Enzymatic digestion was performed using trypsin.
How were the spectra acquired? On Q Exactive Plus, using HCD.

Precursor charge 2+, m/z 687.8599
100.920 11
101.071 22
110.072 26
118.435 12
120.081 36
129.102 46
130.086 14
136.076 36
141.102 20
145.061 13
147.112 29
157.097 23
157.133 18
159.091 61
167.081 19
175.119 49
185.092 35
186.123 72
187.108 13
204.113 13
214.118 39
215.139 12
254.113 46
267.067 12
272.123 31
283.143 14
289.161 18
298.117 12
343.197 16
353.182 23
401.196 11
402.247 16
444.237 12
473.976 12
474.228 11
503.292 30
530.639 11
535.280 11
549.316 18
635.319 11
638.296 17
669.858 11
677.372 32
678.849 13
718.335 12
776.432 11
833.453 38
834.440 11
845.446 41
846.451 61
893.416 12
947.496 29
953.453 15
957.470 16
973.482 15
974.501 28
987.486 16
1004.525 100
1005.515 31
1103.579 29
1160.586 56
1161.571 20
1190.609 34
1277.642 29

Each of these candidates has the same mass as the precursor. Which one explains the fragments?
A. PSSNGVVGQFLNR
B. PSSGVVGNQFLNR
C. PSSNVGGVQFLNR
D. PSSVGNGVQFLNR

It's D: PSSVGNGVQFLNR. b and y ions matched: 12 for A, 12 for B, 13 for C and 15 for D.

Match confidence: 99%
Ions assigned:
* 1004.525 = y9
* 175.119 = y1
* 254.113 = b3-H2O
* 833.453 = y7
* 120.081 = F immonium
* 185.092 = b2
* 1190.609 = y11
* 677.372 = y5
* 272.123 = b3
* 947.496 = y8
* 1277.642 = y12
* 1103.579 = y10
* 157.097 = a2
* 353.182 = b4-H2O
* 101.071 = Q immonium
* 167.081 = b2-H2O
* 549.316 = y4
* 289.161 = y2
* 987.486 = y9-NH3
* 402.247 = y3
* 973.482 = b10
* 678.849 = precursor-H2O++
* 187.108 = internal-SV
* 776.432 = y6